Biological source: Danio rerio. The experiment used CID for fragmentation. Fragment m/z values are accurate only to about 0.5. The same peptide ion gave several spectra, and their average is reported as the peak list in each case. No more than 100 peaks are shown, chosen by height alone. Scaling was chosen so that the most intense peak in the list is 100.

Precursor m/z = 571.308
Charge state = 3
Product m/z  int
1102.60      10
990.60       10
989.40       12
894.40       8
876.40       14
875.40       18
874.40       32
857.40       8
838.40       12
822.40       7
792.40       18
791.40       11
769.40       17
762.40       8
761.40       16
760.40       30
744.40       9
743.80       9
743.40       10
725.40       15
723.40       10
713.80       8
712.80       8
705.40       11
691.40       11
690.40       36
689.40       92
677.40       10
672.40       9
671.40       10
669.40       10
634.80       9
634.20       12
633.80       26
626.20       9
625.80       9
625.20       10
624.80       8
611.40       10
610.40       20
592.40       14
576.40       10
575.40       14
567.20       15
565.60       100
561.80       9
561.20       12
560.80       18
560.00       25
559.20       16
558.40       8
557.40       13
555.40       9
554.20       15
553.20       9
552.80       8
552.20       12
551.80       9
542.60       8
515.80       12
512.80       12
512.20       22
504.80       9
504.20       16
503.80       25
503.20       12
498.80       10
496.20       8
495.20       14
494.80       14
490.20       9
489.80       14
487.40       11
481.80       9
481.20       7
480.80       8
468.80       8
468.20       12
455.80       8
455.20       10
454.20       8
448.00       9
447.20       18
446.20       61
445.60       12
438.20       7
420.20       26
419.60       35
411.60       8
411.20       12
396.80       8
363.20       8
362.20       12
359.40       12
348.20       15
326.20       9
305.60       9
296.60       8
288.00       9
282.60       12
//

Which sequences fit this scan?
RKPLDIDNANESALR
ID confidence: almost certain, 99%

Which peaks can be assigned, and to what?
{"362.20": "b6++", "419.60": "b7++", "438.20": "y8++", "446.20": "y4", "447.20": "y4 isotope", "495.20": "y9++ or b4", "551.80": "y10++", "565.60": "parent-H2O+++", "575.40": "y5", "592.40": "b5-H2O", "610.40": "b5", "611.40": "b5 isotope", "624.80": "b11-H2O++", "633.80": "b11++", "671.40": "y6-H2O", "677.40": "b12++", "689.40": "y6", "690.40": "y6 isotope", "705.40": "b6-H2O or y13-H2O++", "712.80": "b13++", "723.40": "b6", "760.40": "y7", "761.40": "y7 isotope", "769.40": "b14++ or y14-H2O++", "838.40": "b7", "857.40": "y8-NH3", "874.40": "y8", "875.40": "y8 isotope", "989.40": "y9", "990.60": "y9 isotope", "1102.60": "y10"}